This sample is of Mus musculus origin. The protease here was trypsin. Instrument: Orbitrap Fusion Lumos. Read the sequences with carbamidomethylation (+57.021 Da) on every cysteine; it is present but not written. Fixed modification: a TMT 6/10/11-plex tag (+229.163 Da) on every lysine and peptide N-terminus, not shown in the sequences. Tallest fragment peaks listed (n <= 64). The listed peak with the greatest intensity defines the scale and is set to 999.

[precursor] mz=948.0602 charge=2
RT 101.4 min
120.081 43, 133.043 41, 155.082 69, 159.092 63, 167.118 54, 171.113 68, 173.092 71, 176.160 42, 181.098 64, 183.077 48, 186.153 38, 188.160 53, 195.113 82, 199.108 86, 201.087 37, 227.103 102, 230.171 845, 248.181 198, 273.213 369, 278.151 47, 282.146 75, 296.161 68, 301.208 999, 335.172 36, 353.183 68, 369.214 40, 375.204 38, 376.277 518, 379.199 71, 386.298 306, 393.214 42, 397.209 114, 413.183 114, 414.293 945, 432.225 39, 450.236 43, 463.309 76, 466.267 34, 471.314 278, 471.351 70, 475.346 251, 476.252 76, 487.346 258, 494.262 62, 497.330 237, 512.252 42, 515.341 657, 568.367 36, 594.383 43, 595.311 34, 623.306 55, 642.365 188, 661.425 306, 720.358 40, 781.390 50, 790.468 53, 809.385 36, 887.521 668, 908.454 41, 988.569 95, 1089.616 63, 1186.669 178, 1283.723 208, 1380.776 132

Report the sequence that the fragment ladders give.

The neutral mass calculated from the precursor m/z 948.0602 and charge 2+ is 1894.106 Da.

From a start of water plus a proton (19.018), the y ions read from the C-terminal end:
y1 376.277: +357.259 = K(+229.16)
y2 475.346: +99.069 = V
y3 661.425: +186.079 = W
y4 790.468: +129.043 = E
y5 887.521: +97.053 = P
y6 988.569: +101.048 = T
y7 1089.616: +101.047 = T
y8 1186.669: +97.053 = P
y9 1283.723: +97.054 = P
y10 1380.776: +97.053 = P
Gap between the last y ion and the whole peptide (MH+): 514.34 = residues left unassigned

b series, N-terminal end first, starting from the mass of a proton (1.007):
b1 301.208: +300.201 = A with the terminal +229.16
b2 414.293: +113.085 = L/I
b3 515.341: +101.048 = T

The assignment is ALTPPPTTPEWVK, and calculation gives its mass as 1894.097 Da. The ladders do not distinguish L from I.

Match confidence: 0.99
Annotated peaks: imm W 159.09, int. PP-CO 167.12, int. TP-CO 171.11, int. TP-H2O 181.10, int. PP 195.11, int. TP 199.11, int. PE 227.10, tag ion 230.17, a1 273.21, int. TPP-H2O 278.15, int. TPP 296.16, b1 301.21, y1 376.28, a2 386.30, int. TPPP 393.21, int. PPTT 397.21, int. PEW 413.18, b2 414.29, y2 475.35, a3 487.35, int. PPPTT 494.26, b3-H2O 497.33, int. PEWV 512.25, b3 515.34, b4-H2O 594.38, int. PPTTPE 623.31, y9++ 642.37, y3 661.43, y4 790.47, y5 887.52, y6 988.57, y7 1089.62, y8 1186.67, y9 1283.72, y10 1380.78